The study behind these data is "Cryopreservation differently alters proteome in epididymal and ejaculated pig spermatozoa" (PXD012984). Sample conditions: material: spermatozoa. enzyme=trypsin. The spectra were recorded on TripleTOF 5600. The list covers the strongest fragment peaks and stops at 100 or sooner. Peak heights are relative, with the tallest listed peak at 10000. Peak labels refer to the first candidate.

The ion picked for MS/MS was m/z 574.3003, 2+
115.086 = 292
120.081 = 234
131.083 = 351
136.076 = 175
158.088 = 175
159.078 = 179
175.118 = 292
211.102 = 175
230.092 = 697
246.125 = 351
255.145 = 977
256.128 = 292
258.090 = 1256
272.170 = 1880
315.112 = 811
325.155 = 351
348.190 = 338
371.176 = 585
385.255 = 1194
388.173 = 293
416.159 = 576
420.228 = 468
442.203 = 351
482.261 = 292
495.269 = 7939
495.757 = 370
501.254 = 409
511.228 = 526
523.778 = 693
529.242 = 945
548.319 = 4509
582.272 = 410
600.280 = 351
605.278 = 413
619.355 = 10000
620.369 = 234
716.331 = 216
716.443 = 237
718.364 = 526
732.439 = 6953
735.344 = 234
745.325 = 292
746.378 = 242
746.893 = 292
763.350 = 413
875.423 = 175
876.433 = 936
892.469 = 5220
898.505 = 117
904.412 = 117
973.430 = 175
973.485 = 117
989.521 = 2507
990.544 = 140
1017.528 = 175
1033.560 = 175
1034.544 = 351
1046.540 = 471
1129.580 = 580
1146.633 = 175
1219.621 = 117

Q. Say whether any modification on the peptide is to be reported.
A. Yes, it is modified: carbamidomethylation on C4.

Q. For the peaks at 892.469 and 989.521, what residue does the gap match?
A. For a gap of 97.052, the match is proline (P), with residue mass 97.053.

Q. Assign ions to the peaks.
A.
y5	619.355
y8²⁺	495.269
y6	732.439
y7	892.469
y4	548.319
y8	989.521
y2	272.170
int. PC(cam)	258.090
y3	385.255
y2-NH3	255.145
b5	529.242
b8	876.433
int. GPC(cam)	315.112
y9²⁺	523.778
int. PC(cam)L	371.176
b4	416.159
b5-H2O	511.228
int. PC(cam)LAYL	718.364
y9	1046.540
int. PC(cam)LAY	605.278
b7	763.350
b6-H2O	582.272
b6	600.280
a2	131.083
int. LAY	348.190
y1	175.118
b3	256.128
b7-H2O	745.325
a7	735.344
b2	159.078
immonium Y	136.076
b9	973.485

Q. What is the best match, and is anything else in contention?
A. TGPC(cam)LAYLPR
Match confidence: very high, 99%